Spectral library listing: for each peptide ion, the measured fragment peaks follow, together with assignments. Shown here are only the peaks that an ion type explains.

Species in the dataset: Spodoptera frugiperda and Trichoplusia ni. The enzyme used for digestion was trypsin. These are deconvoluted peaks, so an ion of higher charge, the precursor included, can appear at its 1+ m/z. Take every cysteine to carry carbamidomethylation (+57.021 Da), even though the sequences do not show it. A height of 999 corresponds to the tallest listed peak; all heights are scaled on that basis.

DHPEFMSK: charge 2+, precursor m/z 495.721
x=129.103 y=95 <y1-H2O>
x=130.087 y=40 <y1-NH3>
x=147.113 y=60 <y1>
x=199.108 y=17 <internal PE-CO>
x=216.135 y=40 <y2-H2O>
x=225.098 y=281 <a2>
x=227.103 y=100 <internal PE>
x=234.145 y=110 <y2>
x=235.083 y=91 <b2-H2O>
x=253.093 y=882 <b2>
x=365.186 y=64 <y3>
x=374.171 y=223 <internal PEF>
x=438.208 y=49 <y7^2+>
x=479.189 y=32 <b4>
x=505.212 y=55 <internal PEFM>
x=512.255 y=152 <y4>
x=592.245 y=59 <internal PEFMS>
x=598.259 y=21 <a5>
x=608.246 y=28 <b5-H2O>
x=623.284 y=15 <y5-H2O>
x=626.257 y=96 <b5>
x=641.295 y=57 <y5>
x=720.337 y=57 <y6-H2O>
x=738.350 y=999 <y6>
x=826.323 y=26 <b7-H2O>
x=844.328 y=16 <b7>
x=990.434 y=138 <parent>
Assignment confidence: very high, 99%

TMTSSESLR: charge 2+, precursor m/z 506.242
x=175.119 y=46 <y1>
x=205.101 y=411 <a2>
x=233.096 y=155 <b2>
x=375.238 y=41 <y3>
x=446.715 y=48 <y8-H2O^2+>
x=497.239 y=29 <parent-H2O^2+>
x=591.310 y=164 <y5>
x=678.344 y=315 <y6>
x=779.390 y=999 <y7>
Assignment confidence: very high, 99%

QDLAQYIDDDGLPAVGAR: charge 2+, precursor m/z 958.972
x=200.105 y=92 <internal AQ>
x=244.092 y=394 <b2>
x=340.151 y=114 <b3-NH3>
x=357.176 y=383 <b3>
x=411.189 y=142 <b4-NH3>
x=570.338 y=509 <y6>
x=702.315 y=122 <b6-NH3>
x=740.446 y=639 <y8>
x=970.500 y=182 <y10>
x=1085.520 y=538 <y11>
x=1198.608 y=807 <y12>
x=1361.675 y=999 <y13>
x=1489.742 y=193 <y14>
x=1560.795 y=154 <y15>
Assignment confidence: very high, 99%

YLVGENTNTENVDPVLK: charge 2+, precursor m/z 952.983
x=129.102 y=26 <y1-H2O>
x=136.076 y=267 <imm Y>
x=147.112 y=104 <y1>
x=157.097 y=21 <internal VG>
x=169.134 y=36 <internal PV-CO>
x=187.071 y=33 <internal GE>
x=197.128 y=39 <internal PV>
x=198.086 y=23 <internal NT-H2O>
x=216.099 y=46 <internal NT>
x=242.185 y=30 <y2-H2O>
x=249.160 y=740 <a2>
x=260.198 y=258 <y2>
x=277.155 y=746 <b2>
x=286.142 y=35 <internal VGE>
x=301.116 y=30 <internal GEN>
x=310.213 y=38 <internal PVL>
x=456.318 y=999 <y4>
x=571.346 y=154 <y5>
x=670.413 y=52 <y6>
x=784.465 y=167 <y7>
x=913.509 y=107 <y8>
x=1014.546 y=261 <y9>
x=1111.561 y=39 <y10-NH3>
x=1128.591 y=246 <y10>
x=1229.639 y=223 <y11>
x=1472.721 y=37 <y13>
x=1529.743 y=407 <y14>
x=1628.819 y=41 <y15>
Assignment confidence: very high, 99%

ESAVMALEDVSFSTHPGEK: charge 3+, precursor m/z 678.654
x=120.081 y=48 <imm F>
x=130.086 y=22 <y1-NH3>
x=147.113 y=35 <y1>
x=157.133 y=106 <internal AL-CO>
x=185.128 y=104 <internal AL>
x=187.107 y=52 <internal VS>
x=189.087 y=40 <a2>
x=199.071 y=121 <b2-H2O>
x=203.085 y=141 <internal MA>
x=203.121 y=28 <internal VM-CO>
x=215.139 y=39 <internal LE-CO>
x=217.080 y=25 <b2>
x=231.118 y=28 <internal VM>
x=243.134 y=28 <internal LE>
x=245.076 y=32 <internal ED>
x=258.145 y=28 <y2-H2O>
x=270.108 y=227 <b3-H2O>
x=288.121 y=89 <b3>
x=302.154 y=57 <internal AVM>
x=316.169 y=91 <internal MAL>
x=333.177 y=33 <y3>
x=358.163 y=143 <internal LED>
x=369.178 y=231 <b4-H2O>
x=387.192 y=32 <b4>
x=429.201 y=106 <internal ALED>
x=430.230 y=519 <y4>
x=445.211 y=39 <internal MALE>
x=495.235 y=28 <y9^2+>
x=500.217 y=52 <b5-H2O>
x=571.262 y=34 <b6-H2O>
x=668.342 y=43 <y6>
x=755.370 y=308 <y7>
x=824.387 y=184 <y15^2+>
x=884.417 y=30 <y8-H2O>
x=902.444 y=348 <y8>
x=989.467 y=999 <y9>
x=1088.538 y=282 <y10>
x=1203.563 y=249 <y11>
x=1314.601 y=46 <y12-H2O>
x=1332.620 y=204 <y12>
x=1516.728 y=223 <y14>
Assignment confidence: very high, 99%